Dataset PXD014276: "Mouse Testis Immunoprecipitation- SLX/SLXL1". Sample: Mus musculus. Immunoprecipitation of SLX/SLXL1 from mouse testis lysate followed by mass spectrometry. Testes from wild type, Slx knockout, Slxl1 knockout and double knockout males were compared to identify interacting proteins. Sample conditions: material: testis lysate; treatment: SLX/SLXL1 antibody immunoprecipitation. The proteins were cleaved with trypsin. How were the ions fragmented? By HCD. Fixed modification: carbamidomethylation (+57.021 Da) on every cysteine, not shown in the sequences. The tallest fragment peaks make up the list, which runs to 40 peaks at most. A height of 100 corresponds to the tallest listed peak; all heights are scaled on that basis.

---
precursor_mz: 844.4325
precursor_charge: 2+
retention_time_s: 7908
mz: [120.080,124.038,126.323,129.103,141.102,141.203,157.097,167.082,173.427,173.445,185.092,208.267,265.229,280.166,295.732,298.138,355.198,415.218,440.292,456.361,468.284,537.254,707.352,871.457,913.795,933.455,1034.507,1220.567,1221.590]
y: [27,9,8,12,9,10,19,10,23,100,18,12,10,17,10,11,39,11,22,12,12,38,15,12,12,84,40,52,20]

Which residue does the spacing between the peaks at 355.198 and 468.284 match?
The step is 113.086; leucine or isoleucine (L/I) has residue mass 113.084 and matches it.

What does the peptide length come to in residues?
Length: 15 residues.

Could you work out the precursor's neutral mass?
1686.850 Da. Working: subtract the proton mass 1.00728 from the m/z, then multiply by 2.

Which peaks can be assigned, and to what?
* 537.254 = y4
* 707.352 = y6
* 933.455 = y8
* 1034.507 = y9
* 1220.567 = y10
* 185.092 = b2
* 355.198 = b4
* 468.284 = b5
* 129.103 = y1-H2O
* 167.082 = b2-H2O
* 280.166 = b3-H2O
* 157.097 = a2
* 298.138 = internal-PEA

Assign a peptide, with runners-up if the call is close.
PSLGIWTPEAVCVMK
Conf.: 99%

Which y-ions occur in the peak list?
y4, y6, y8, y9 and y10.

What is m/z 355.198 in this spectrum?
m/z 355.198, ion b4, the first 4 residues (PSLG), charge 1+.